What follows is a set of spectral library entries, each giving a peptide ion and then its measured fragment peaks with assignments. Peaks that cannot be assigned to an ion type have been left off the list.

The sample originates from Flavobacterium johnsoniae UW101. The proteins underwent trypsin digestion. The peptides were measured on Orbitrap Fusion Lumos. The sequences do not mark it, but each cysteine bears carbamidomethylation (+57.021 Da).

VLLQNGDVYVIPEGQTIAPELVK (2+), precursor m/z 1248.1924
185.164 51 a2
213.159 137 b2
227.102 68 int(PE)
242.149 86 int(LQ)
263.139 36 int(VY)
284.123 34 int(PEG)
287.098 33 int(NGD)
326.244 49 b3
340.186 103 int(IPE)
359.265 43 y3
362.208 31 int(VYV)
386.167 49 int(NGDV)
411.223 35 int(IAPE)
412.182 113 int(PEGQ)
415.157 61 int(QNGD)
439.255 59 int(VIPE)
454.303 39 b4
513.230 47 int(PEGQT)
585.361 463 y5
608.344 34 b6-17
626.315 79 int(PEGQTI)
656.398 307 y6
722.384 34 b7-18
723.369 71 b7-17
740.394 82 b7
769.481 64 y7
822.437 51 b8-17
839.461 47 b8
870.530 66 y8
985.502 42 b9-17
1002.525 89 b9
1055.609 115 y10
1101.594 38 b10
1263.699 51 y12-18
1281.706 999 y12
1394.790 289 y13
1493.858 107 y14
1656.921 126 y15
1755.990 34 y16
Estimated probability: 99%

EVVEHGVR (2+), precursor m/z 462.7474
102.054 79 a1
110.071 138 immonium H
175.118 215 y1
201.123 999 a2
211.107 123 b2-18
229.118 287 b2
234.637 257 y4^2+
290.153 163 y5-18^2+
331.208 340 y3
348.692 258 y6^2+
453.742 294 p-18^2+
468.266 793 y4
597.309 709 y5
696.377 700 y6
Estimated probability: 99%

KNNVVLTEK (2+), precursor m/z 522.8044
101.107 52 a1
102.054 77 immonium E
129.102 999 y1-18
130.086 167 y1-17
147.112 339 y1
226.118 136 b2-17
243.146 77 b2
258.145 207 y2-18
276.155 146 y2
328.162 86 int(NNV)
377.202 212 y3
427.229 171 int(NNVV)
490.286 165 y4
514.292 296 p-17^2+
589.353 287 y5
688.423 149 y6
802.463 190 y7
916.506 418 y8
Estimated probability: 99%